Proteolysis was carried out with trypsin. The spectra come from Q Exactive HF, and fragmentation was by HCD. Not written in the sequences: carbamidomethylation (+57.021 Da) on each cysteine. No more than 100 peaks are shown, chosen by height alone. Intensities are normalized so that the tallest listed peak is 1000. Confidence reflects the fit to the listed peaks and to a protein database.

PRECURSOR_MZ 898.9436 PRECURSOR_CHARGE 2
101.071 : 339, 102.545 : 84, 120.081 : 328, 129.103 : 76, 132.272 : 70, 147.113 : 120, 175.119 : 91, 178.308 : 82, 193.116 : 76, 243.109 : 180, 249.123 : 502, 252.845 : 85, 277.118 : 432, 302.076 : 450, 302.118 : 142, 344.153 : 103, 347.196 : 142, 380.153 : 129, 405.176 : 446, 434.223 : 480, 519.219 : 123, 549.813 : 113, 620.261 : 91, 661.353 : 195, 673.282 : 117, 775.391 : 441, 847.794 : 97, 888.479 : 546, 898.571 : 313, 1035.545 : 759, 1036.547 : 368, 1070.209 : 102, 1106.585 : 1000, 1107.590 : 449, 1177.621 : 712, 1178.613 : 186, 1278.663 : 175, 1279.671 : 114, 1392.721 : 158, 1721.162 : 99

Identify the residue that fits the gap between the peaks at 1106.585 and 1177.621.
The match is alanine (A): gap 71.036, residue mass 71.037.

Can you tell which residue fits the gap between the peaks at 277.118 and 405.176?
A difference of 128.058 is observed; it matches glutamine (Q), residue mass 128.059.

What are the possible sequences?
FEQNTAAFLNNLSAEK
Probability: 99%
Could also be: none

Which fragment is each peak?
101.071 immonium Q | 120.081 immonium F | 129.103 y1-H2O | 147.113 y1 | 243.109 internal QN | 249.123 a2 | 277.118 b2 | 347.196 y3 | 405.176 b3 | 434.223 y4 | 519.219 b4 | 620.261 b5 | 661.353 y6 | 673.282 b6-H2O | 775.391 y7 | 888.479 y8 | 1035.545 y9 | 1036.547 y9 isotope | 1106.585 y10 | 1107.590 y10 isotope | 1177.621 y11 | 1278.663 y12 | 1279.671 y12 isotope | 1392.721 y13

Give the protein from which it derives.
Farnesyl diphosphate synthase (BSQ49_06815, A0A3Q8CXN4, Liquorilactobacillus hordei), residues 16 to 31.

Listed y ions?
y1, y3, y4, y6, y7, y8, y9, y10, y11, y12 and y13.

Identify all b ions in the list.
b2, b3, b4 and b5.

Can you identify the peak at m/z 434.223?
The peak at m/z 434.223 belongs to y4, i.e. the last 4 residues (SAEK), charge 1+.